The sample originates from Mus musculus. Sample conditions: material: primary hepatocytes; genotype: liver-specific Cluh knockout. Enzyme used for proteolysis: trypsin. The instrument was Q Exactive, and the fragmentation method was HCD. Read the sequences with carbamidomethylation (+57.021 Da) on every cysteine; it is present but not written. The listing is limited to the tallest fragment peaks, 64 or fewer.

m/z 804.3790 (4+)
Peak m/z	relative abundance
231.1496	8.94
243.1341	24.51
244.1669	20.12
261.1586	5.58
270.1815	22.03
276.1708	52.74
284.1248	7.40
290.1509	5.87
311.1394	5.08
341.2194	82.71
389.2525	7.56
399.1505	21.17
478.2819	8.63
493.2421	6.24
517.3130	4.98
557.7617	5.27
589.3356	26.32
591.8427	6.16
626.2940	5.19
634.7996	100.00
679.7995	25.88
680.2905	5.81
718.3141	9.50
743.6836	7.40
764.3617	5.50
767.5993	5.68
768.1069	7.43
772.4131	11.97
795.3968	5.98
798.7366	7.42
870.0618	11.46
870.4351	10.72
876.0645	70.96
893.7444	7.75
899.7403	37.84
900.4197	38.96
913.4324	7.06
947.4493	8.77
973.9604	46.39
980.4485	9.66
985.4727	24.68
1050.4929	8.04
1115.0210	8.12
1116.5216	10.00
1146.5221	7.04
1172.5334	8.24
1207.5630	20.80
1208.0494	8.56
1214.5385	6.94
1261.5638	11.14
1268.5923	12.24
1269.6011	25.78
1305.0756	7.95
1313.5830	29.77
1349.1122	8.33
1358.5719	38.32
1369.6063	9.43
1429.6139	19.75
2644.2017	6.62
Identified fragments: 243.1341: int LE, 244.1669: y2, 276.1708: b2, 284.1248: int APD, 341.2194: y3, 389.2525: b3, 399.1505: int PDAD, 478.2819: y4, 493.2421: y8^2, 557.7617: y9^2, 589.3356: b5, 626.2940: y11-NH3^2, 634.7996: y11^2, 718.3141: int PRSDFD, 870.4351: y7, 876.0645: y23^3, 899.7403: y24^3, 973.9604: b17^2, 980.4485: y26^3, 985.4727: y8, 1116.5216: b10, 1207.5630: y21^2, 1214.5385: b22-H2O^2, 1268.5923: y11, 1305.0756: b23^2, 1313.5830: y23^2, 1349.1122: y24^2
Suggested sequence: FKLEAPDADELPRSDFDPGQ(+0.98)DTYQHPPK
Confidence: fairly high, 95%
Calculated mass: 3213.4891 Da
Mass error: -0.7 ppm
Explained intensity: 65%
Backbone bonds with an ion: 14 of 27
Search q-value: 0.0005
Protein match: Aconitate hydratase, mitochondrial (Aco2, Q99KI0)
Species: Mus musculus